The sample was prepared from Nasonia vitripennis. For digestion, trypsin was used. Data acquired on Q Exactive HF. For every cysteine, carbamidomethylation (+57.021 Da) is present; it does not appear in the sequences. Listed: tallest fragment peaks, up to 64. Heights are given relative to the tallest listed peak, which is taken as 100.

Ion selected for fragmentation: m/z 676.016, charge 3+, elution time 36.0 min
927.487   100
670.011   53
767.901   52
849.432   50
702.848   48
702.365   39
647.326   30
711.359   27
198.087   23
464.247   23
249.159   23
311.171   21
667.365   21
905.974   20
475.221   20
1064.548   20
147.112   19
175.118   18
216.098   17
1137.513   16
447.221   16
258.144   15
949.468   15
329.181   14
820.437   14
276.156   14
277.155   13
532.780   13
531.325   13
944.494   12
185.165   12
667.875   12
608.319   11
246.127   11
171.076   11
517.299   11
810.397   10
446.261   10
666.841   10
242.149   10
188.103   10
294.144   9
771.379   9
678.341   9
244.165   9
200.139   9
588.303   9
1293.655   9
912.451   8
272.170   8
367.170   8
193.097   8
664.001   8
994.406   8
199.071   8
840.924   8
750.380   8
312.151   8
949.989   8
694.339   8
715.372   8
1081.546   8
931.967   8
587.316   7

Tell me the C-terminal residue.
Lysine, K.

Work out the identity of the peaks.
147.11 is y1 +K; 276.16 is y2 +E; 446.26 is y4 +GL; 517.30 is y5 +A; 927.49 is y9; 464.25 is y9²⁺; 1064.55 is y10 +H; 532.78 is y10²⁺; 1293.66 is y12 +TQ; 647.33 is y12²⁺; 711.36 is y13²⁺ +Q; 767.90 is y14²⁺ +L; 849.43 is y15²⁺ +Y; 905.97 is y16²⁺ +I; 216.10 is b2 +QS; 329.18 is b3 +I; 258.14 is y2-H2O; 702.85 is y13-NH3²⁺; 840.92 is y15-NH3²⁺; 198.09 is b2-H2O; 199.07 is b2-NH3; 311.17 is b3-H2O; 312.15 is b3-NH3; 475.22 is b4-NH3; 587.32 is b5-H2O; 588.30 is b5-NH3; 715.37 is b6-H2O; 1081.55 is b9-H2O; 810.40 is b15-H2O²⁺; 188.10 is a2; 670.01 is precursor-H2O³⁺; 242.15 is int(LQ); 249.16 is int(IY-CO); 277.16 is int(IY); 367.17 is int(TQH)

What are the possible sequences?
QSIYLQTQHPQGQAGLEK
Posterior probability: 0.99
Runners-up: nothing close

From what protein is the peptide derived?
Titin (A0A7M7QQV0), residues 2841 to 2858 (shared; other genes: 8).

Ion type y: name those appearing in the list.
y1, y2, y4, y5, y9, y10, y12, y13, y14, y15 and y16.

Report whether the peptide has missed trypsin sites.
None present.

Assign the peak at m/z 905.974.
m/z 905.974 = y16²⁺; the last 16 residues (IYLQTQHPQGQAGLEK), charge 2+.